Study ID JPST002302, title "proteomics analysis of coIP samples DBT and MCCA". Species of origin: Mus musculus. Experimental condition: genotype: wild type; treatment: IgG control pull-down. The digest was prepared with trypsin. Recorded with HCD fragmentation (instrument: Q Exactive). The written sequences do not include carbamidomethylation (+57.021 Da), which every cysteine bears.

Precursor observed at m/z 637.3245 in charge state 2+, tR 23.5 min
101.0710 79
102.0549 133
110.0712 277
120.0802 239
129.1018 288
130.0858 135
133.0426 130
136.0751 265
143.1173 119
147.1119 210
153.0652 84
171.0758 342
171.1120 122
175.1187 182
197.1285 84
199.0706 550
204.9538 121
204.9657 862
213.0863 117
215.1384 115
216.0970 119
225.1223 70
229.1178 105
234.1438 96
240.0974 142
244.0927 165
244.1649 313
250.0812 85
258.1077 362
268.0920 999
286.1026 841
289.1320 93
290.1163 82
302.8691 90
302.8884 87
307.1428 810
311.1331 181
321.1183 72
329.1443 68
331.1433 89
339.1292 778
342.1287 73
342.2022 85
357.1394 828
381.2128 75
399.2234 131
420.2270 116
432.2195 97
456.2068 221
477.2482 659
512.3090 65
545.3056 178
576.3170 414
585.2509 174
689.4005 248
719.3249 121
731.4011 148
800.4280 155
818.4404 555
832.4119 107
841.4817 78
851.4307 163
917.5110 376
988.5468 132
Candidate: (+26.02)-DGSAVEIVGLCK
Assignment confidence: fairly high
Theoretical neutral mass: 1272.6384 Da | Precursor error: -3.1 ppm | Explained intensity: 68% | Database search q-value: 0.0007 | Protein: Glycogen debranching enzyme (Agl, F8VPN4) | Position in protein: 1280-1291 | Measured neutral mass: 1272.634 Da
Interpreted peaks: 268.0920: b3-H2O+; 286.1026: b3+; 357.1394: b4+; 307.1428: y2+; 339.1292: b4-H2O+; 477.2482: y4+; 818.4404: y7+; 199.0706: b2+; 576.3170: y5+; 917.5110: y8+; 258.1077: a3+; 171.0758: a2+; 129.1018: y1-H2O+; 689.4005: y6+; 456.2068: b5+; 147.1119: y1+; 585.2509: b6+; 800.4280: y7-H2O+; 130.0858: y1-NH3+; 102.0549: immonium E; 988.5468: y9+; 399.2234: int(EIVG); 133.0426: immonium C(cam); 171.1120: int(AV); 143.1173: int(AV-CO); 216.0970: int(GSA); 420.2270: y3+; 229.1178: int(VE); 289.1320: y2-H2O+; 331.1433: int(GLC); 342.2022: int(VEI); 290.1163: y2-NH3+; 329.1443: a4+